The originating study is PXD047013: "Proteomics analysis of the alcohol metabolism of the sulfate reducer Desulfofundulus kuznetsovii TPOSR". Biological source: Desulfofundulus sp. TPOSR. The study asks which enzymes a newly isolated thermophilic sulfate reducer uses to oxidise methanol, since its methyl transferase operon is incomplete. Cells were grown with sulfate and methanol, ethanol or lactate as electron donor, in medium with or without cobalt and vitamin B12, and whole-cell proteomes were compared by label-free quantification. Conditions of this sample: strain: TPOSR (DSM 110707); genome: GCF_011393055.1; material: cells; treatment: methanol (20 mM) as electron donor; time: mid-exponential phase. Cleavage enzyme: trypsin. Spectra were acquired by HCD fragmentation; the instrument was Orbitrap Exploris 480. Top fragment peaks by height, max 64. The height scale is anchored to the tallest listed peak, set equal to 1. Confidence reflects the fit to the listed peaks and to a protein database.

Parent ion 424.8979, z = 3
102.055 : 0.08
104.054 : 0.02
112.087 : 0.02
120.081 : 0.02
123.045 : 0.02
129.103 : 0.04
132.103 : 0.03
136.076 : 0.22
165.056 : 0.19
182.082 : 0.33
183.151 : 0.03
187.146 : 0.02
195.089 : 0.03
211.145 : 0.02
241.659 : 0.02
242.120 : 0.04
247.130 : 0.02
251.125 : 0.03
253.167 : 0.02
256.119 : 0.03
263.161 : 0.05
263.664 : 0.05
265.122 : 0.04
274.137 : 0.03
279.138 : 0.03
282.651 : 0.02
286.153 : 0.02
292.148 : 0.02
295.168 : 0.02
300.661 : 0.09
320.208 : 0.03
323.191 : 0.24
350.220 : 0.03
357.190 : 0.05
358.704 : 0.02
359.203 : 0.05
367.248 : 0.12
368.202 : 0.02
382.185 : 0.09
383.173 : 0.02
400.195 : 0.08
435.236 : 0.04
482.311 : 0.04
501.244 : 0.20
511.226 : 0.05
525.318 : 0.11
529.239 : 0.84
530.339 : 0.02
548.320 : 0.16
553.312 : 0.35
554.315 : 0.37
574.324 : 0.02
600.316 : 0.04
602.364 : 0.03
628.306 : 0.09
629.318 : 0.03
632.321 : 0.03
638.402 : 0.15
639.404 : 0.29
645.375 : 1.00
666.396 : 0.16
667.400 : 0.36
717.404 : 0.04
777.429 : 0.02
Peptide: ERNEVPLRPY
Confidence in the match: 0.99
Modifications: none; Molecular formula: C56H89N17O17; Theoretical neutral mass: 1271.6622 Da; Error: +7.6 ppm; Explained intensity: 56%; From protein: Indolepyruvate oxidoreductase subunit IorA (SAMN02745219_02830, A0A1M6KAT7); Location: 173-182; Observed mass: 1271.672 Da
Assignments:
102.055 : 0.08 a1
104.054 : 0.02 n/a
112.087 : 0.02 imm R-NH3
120.081 : 0.02 n/a
123.045 : 0.02 n/a
129.103 : 0.04 n/a
132.103 : 0.03 n/a
136.076 : 0.22 imm Y
165.056 : 0.19 n/a
182.082 : 0.33 y1
183.151 : 0.03 int PL-CO
187.146 : 0.02 n/a
195.089 : 0.03 n/a
211.145 : 0.02 int PL
241.659 : 0.02 n/a
242.120 : 0.04 n/a
247.130 : 0.02 n/a
251.125 : 0.03 n/a
253.167 : 0.02 n/a
256.119 : 0.03 b4-H2O 2+
263.161 : 0.05 n/a
263.664 : 0.05 n/a
265.122 : 0.04 b4 2+
274.137 : 0.03 n/a
279.138 : 0.03 y2
282.651 : 0.02 n/a
286.153 : 0.02 b2
292.148 : 0.02 n/a
295.168 : 0.02 n/a
300.661 : 0.09 n/a
320.208 : 0.03 n/a
323.191 : 0.24 y5 2+
350.220 : 0.03 n/a
357.190 : 0.05 n/a
358.704 : 0.02 n/a
359.203 : 0.05 n/a
367.248 : 0.12 int PLR
368.202 : 0.02 n/a
382.185 : 0.09 b3-H2O
383.173 : 0.02 b3-NH3
400.195 : 0.08 b3
435.236 : 0.04 y3
482.311 : 0.04 n/a
501.244 : 0.20 a4
511.226 : 0.05 b4-H2O
525.318 : 0.11 n/a
529.239 : 0.84 b4
530.339 : 0.02 n/a
548.320 : 0.16 y4
553.312 : 0.35 n/a
554.315 : 0.37 n/a
574.324 : 0.02 n/a
600.316 : 0.04 a5
602.364 : 0.03 n/a
628.306 : 0.09 b5
629.318 : 0.03 n/a
632.321 : 0.03 n/a
638.402 : 0.15 n/a
639.404 : 0.29 n/a
645.375 : 1.00 y5
666.396 : 0.16 n/a
667.400 : 0.36 n/a
717.404 : 0.04 n/a
777.429 : 0.02 n/a